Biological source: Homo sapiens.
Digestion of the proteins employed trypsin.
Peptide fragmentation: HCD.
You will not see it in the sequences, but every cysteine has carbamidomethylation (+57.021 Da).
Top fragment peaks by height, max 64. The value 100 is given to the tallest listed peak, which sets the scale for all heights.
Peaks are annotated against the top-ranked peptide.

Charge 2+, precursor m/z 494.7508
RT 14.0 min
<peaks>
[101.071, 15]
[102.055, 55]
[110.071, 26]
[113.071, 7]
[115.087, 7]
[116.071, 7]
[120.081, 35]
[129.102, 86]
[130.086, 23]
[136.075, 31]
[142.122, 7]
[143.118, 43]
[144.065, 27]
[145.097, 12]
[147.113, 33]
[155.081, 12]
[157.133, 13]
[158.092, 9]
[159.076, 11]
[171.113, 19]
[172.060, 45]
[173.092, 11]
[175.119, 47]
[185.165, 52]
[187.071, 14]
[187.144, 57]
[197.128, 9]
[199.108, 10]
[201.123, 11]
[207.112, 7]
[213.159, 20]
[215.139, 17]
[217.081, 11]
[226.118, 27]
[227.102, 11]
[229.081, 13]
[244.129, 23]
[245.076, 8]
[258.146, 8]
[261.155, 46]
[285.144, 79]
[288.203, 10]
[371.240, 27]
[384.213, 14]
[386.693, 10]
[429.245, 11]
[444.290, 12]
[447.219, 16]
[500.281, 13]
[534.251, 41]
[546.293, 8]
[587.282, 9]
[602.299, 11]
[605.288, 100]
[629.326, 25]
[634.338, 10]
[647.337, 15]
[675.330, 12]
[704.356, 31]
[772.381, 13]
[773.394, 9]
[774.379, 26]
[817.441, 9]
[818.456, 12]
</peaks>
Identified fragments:
- 102.055: immonium E
- 129.102: y1-H2O
- 130.086: y1-NH3
- 144.065: a1
- 147.113: y1
- 172.060: b1
- 244.129: y2-NH3
- 258.146: internal-VAS
- 261.155: y2
- 285.144: b2
- 384.213: b3
- 447.219: y4
- 534.251: y5
- 587.282: y6-H2O
- 605.288: y6
- 704.356: y7
- 817.441: y8
Match: (ac)-ELVASGENK (very high)
Mods: acetylation on the N-terminus
Elemental formula: C41H69N11O17
Theoretical neutral mass: 987.4873 Da
Intensity explained: 45%
Bonds covered: 7 of 8
From protein: Glutaminase kidney isoform, mitochondrial (GLS, O94925)
Protein positions: 122-130
Taxon: Homo sapiens
Measured neutral mass: 987.487 Da